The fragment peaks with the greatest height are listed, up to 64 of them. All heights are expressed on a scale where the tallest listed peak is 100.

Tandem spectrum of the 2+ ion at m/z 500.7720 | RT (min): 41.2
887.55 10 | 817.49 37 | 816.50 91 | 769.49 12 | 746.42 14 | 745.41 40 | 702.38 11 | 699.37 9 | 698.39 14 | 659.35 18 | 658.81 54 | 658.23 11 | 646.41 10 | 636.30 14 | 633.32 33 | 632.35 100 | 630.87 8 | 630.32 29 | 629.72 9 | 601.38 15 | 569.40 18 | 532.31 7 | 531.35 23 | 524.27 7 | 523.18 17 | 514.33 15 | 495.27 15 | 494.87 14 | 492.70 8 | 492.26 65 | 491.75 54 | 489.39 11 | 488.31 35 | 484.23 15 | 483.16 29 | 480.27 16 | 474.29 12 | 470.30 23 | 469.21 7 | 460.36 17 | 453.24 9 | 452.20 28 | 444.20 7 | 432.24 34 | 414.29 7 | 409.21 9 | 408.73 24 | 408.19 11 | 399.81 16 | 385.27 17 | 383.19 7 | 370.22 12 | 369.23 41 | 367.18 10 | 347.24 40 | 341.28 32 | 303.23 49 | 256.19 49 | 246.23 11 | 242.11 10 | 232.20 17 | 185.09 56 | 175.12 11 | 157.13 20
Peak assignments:
175.12 → y1
232.20 → y2
303.23 → y3
432.24 → y4
632.35 → y6
745.41 → y7
816.50 → y8
408.73 → y8(2+)
887.55 → y9
444.20 → y9(2+)
185.09 → b2
256.19 → b3
369.23 → b4
569.40 → b6
698.39 → b7
769.49 → b8
414.29 → y4-18
480.27 → b5-18
341.28 → a4
470.30 → a5
157.13 → a2 or y1-18
492.26 → p-18(2+)
370.22 → b4 iso1
633.32 → y6 iso1
746.42 → y7 iso1
817.49 → y8 iso1
Call: IAALEAEAGR
Reliability: almost certain, 99%
Modifications: none; Monoisotopic mass: 999.5349 Da; Protein match: Centrosomal protein of 162 kDa (AB1Y20_022254, A0AB34JGE1); Protein's organism: Prymnesium parvum; Observed mass: 999.529 Da; Residues whose order the peaks leave open: E5-A6

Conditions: Source species: Prymnesium parvum. Conditions of this sample: strain: 12B1; material: lyophilized cell pellet; extract: tryptic peptides (urea/SDS lysate). Digestion: trypsin. Recorded with CID fragmentation (instrument: Orbitrap Fusion). Fragment m/z values are accurate only to about 0.5.